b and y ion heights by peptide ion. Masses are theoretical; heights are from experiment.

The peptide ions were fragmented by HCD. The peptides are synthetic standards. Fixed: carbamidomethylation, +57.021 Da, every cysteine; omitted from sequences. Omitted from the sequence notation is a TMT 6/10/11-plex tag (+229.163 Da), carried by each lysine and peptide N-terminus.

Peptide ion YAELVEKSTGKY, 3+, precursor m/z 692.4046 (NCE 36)
> 182.081,25 [y1]
> 393.234,56 [b1]
> 464.271,56 [b2]
> 539.339,25 [y2]
> 571.353,44 [y6(2+)]
> 593.313,100 [b3]
> 596.361,38 [y3]
> 635.874,31 [y7(2+)]
> 646.387,31 [b7(2+)]
> 685.408,38 [y8(2+)]
> 689.903,19 [b8(2+)]
> 697.408,44 [y4]
> 706.397,81 [b4]
> 740.427,12 [b9(2+)]
> 741.950,50 [y9(2+)]
> 784.440,69 [y5]
> 805.466,56 [b5]
> 806.472,38 [y10(2+)]
> 841.990,88 [y11(2+)]
> 934.508,56 [b6]
> 1141.698,19 [y6]
> 1270.741,19 [y7]
> 1369.809,12 [y8]

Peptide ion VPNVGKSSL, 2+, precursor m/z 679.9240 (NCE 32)
> 329.239,100 [b1]
> 515.808,17 [y8(2+)]
> 527.345,5 [b6(2+)]
> 540.334,2 [b3]
> 570.861,4 [b7(2+)]
> 614.377,4 [b8(2+)]
> 639.403,2 [b4]
> 663.424,1 [y4]
> 720.445,6 [y5]
> 819.514,2 [y6]
> 933.557,1 [y7]
> 1030.609,42 [y8]

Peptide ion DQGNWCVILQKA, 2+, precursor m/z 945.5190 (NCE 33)
> 345.197,100 [b1]
> 447.313,76 [y2]
> 473.256,37 [b2]
> 530.277,26 [b3]
> 575.371,71 [y3]
> 644.320,66 [b4]
> 688.456,88 [y4]
> 801.540,49 [y5]
> 830.399,35 [b5]
> 900.608,22 [y6]
> 900.995,45 [b11(2+)]
> 990.430,58 [b6]
> 1060.639,27 [y7]
> 1089.499,64 [b7]
> 1202.583,57 [b8]
> 1246.718,13 [y8]
> 1315.667,26 [b9]
> 1360.761,5 [y9]
> 1417.782,11 [y10]
> 1443.725,14 [b10]
> 1545.841,9 [y11]

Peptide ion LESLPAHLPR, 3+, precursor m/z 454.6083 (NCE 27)
> 175.119,7 [y1]
> 261.661,53 [y4(2+)]
> 272.172,18 [y2]
> 297.180,7 [y5(2+)]
> 343.254,8 [b1]
> 345.706,100 [y6(2+)]
> 385.256,34 [y3]
> 402.248,1 [y7(2+)]
> 445.764,2 [y8(2+)]
> 472.297,14 [b2]
> 489.285,12 [b7(2+)]
> 522.315,44 [y4]
> 545.827,4 [b8(2+)]
> 559.329,81 [b3]
> 593.352,30 [y5]
> 594.353,9 [b9(2+)]
> 672.413,86 [b4]
> 690.405,65 [y6]
> 769.466,2 [b5]
> 840.503,25 [b6]

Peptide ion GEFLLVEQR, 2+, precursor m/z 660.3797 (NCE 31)
> 175.119,36 [y1]
> 287.192,4 [b1]
> 303.178,100 [y2]
> 416.234,15 [b2]
> 432.220,4 [y3]
> 531.289,5 [y4]
> 563.303,10 [b3]
> 644.373,7 [y5]
> 676.387,25 [b4]
> 757.457,5 [y6]
> 789.471,37 [b5]
> 888.539,24 [b6]
> 904.525,10 [y7]
> 1017.582,36 [b7]
> 1145.640,7 [b8]

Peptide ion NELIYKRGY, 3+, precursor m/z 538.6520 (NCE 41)
> 182.081,5 [y1]
> 239.103,3 [y2]
> 344.213,21 [b1]
> 376.734,3 [y4(2+)]
> 395.204,7 [y3]
> 458.266,4 [y5(2+)]
> 473.256,100 [b2]
> 514.808,6 [y6(2+)]
> 571.350,14 [y7(2+)]
> 586.340,78 [b3]
> 610.376,15 [b6(2+)]
> 635.871,8 [y8(2+)]
> 699.424,32 [b4]
> 752.462,4 [y4]
> 862.487,8 [b5]
> 915.525,7 [y5]
> 1028.609,6 [y6]
> 1141.693,4 [y7]
> 1270.736,2 [y8]

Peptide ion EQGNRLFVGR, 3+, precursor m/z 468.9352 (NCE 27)
> 175.119,34 [y1]
> 232.140,13 [y2]
> 331.209,28 [y3]
> 359.213,45 [b1]
> 407.722,77 [b5(2+)]
> 459.767,6 [y8(2+)]
> 464.264,31 [b6(2+)]
> 478.277,62 [y4]
> 487.271,15 [b2]
> 523.796,100 [y9(2+)]
> 537.798,40 [b7(2+)]
> 544.293,10 [b3]
> 587.333,51 [b8(2+)]
> 591.361,46 [y5]
> 615.843,84 [b9(2+)]
> 658.336,5 [b4]

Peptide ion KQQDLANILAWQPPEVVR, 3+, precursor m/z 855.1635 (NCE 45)
> 175.119,16 [y1]
> 274.187,3 [y2]
> 294.218,2 [b1(2+)]
> 300.179,2 [y5(2+)]
> 348.706,2 [y6(2+)]
> 358.247,3 [b2(2+)]
> 373.256,8 [y3]
> 422.276,5 [b3(2+)]
> 479.790,100 [b4(2+)]
> 502.298,2 [y4]
> 536.332,24 [b5(2+)]
> 571.850,28 [b6(2+)]
> 587.428,6 [b1]
> 599.351,11 [y5]
> 628.872,63 [b7(2+)]
> 685.414,9 [b8(2+)]
> 696.404,33 [y6]
> 715.487,2 [b2]
> 741.956,2 [b9(2+)]
> 803.459,4 [y14(2+)]
> 824.462,5 [y7]
> 843.545,2 [b3]
> 958.572,16 [b4]
> 1010.542,8 [y8]
> 1071.656,4 [b5]
> 1081.579,13 [y9]
> 1142.693,4 [b6]
> 1194.663,8 [y10]
> 1256.736,9 [b7]
> 1307.747,2 [y11]
> 1369.820,1 [b8]
> 1421.790,2 [y12]

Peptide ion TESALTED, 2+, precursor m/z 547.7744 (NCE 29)
> 134.045,18 [y1]
> 263.087,14 [y2]
> 331.218,2 [b1]
> 364.135,16 [y3]
> 460.260,10 [b2]
> 618.330,100 [b4]
> 731.414,80 [b5]
> 832.461,42 [b6]
> 961.504,4 [b7]

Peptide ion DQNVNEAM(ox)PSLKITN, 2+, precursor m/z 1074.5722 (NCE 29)
> 234.108,2 [y2]
> 345.197,73 [b1]
> 473.256,39 [b2]
> 587.299,64 [b3]
> 686.367,72 [b4]
> 704.450,39 [y4]
> 800.410,35 [b5]
> 817.534,12 [y5]
> 901.480,92 [b12(2+)]
> 904.567,7 [y6]
> 929.453,73 [b6]
> 958.022,60 [b13(2+)]
> 1000.490,70 [b7]
> 1001.619,100 [y7]
> 1008.545,47 [b14(2+)]
> 1147.525,42 [b8]
> 1219.692,8 [y9]
> 1348.734,4 [y10]
> 1444.694,5 [b11]
> 1462.777,9 [y11]
> 1561.846,2 [y12]